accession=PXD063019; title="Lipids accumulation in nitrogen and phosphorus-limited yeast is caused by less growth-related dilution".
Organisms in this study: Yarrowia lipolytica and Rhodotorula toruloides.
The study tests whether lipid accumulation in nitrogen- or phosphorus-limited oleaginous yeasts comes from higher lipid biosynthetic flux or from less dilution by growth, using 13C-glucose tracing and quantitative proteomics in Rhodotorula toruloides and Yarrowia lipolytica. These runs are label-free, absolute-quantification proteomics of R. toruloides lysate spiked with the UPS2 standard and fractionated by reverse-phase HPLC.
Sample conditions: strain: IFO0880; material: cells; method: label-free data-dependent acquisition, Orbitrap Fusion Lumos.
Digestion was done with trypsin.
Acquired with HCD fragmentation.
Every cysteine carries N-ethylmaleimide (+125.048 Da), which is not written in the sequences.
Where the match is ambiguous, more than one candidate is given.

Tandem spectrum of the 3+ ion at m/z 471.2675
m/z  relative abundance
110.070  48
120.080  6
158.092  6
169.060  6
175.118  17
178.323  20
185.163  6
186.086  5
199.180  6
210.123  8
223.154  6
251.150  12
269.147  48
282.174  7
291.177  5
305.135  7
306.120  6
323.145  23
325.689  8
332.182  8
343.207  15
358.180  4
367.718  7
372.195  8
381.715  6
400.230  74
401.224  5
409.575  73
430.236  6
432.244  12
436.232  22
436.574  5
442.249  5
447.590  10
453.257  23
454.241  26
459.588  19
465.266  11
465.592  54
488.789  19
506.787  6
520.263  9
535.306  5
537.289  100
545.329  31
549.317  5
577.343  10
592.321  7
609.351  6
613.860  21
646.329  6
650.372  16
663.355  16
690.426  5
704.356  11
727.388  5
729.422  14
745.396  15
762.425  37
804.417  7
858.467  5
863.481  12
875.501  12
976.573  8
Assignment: ANHLINVLHGPAR - firm, 99%
Mass error: -2.6 ppm; Share of listed intensity explained: 77%; Bond coverage: 11 of 12; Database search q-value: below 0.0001; Observed mass: 1410.781 Da; Termini: one end was not made by the enzyme; Stretches of unproven order: P11-A12
Peak labels: 110.07: immonium H; 158.09: a2+; 169.06: b2-NH3+; 175.12: y1+; 186.09: b2+; 223.15: int HL-CO; 251.15: int HL; 269.15: y5++; 305.14: b3-H2O+; 306.12: b3-NH3+; 323.15: b3+; 325.69: y6++; 332.18: b6++; 343.21: y3+; 381.72: b7++; 400.23: y4+; 409.58: y11+++; 432.24: y8++; 436.23: b4+; 447.59: y12+++; 465.27: precursor-H2O+++; 465.59: precursor-NH3+++; 488.79: y9++; 506.79: b9++; 520.26: y5-NH3+; 537.29: y5+; 545.33: y10++; 549.32: b5+; 613.86: y11++; 646.33: b6-NH3+; 650.37: y6+; 663.36: b6+; 745.40: b7-NH3+; 762.43: b7+; 863.48: y8+; 875.50: b8+; 976.57: y9+